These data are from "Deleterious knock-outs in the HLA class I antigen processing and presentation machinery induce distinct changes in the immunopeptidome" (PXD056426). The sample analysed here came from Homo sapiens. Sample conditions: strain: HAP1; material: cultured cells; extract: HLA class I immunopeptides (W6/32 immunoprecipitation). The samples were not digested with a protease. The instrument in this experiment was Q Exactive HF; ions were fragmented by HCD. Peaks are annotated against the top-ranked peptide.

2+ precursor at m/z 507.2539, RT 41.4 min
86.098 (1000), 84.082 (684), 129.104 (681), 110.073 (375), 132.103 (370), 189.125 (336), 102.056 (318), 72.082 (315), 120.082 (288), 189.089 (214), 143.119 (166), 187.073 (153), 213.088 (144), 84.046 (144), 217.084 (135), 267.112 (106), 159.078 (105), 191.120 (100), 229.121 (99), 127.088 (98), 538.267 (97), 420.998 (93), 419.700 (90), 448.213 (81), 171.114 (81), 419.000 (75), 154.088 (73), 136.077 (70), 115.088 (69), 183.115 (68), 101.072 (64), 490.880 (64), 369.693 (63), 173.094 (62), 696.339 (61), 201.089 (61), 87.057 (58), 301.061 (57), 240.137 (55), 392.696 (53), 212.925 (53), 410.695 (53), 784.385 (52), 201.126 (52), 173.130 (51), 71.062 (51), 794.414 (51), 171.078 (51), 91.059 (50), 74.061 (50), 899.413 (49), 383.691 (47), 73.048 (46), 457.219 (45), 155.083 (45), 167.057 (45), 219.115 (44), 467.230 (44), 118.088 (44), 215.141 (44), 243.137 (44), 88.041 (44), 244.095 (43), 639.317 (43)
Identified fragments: 132.103 -> y1 +L, 189.125 -> y2 +G, 267.112 -> b2 +HE, 467.230 -> b4 +TV, 538.267 -> b5 +A, 639.317 -> b6 +T, 696.339 -> b7 +G, 171.114 -> y2-H2O, 244.095 -> internal GEG, 72.082 -> imm V, 74.061 -> imm T, 84.046 -> imm E-H2O, 86.098 -> imm L/I, 102.056 -> imm E, 110.073 -> imm H
Putative IDs:
  HETVATGEGL [0.99]
Elemental formula: C42H68N12O17
Monoisotopic mass: 1012.4825 Da
Matched intensity: 40%
Bonds covered: 7 of 9
Source protein: Tripartite motif-containing protein 3 (TRIM3, O75382)
Position in protein: 323-332
Species: Homo sapiens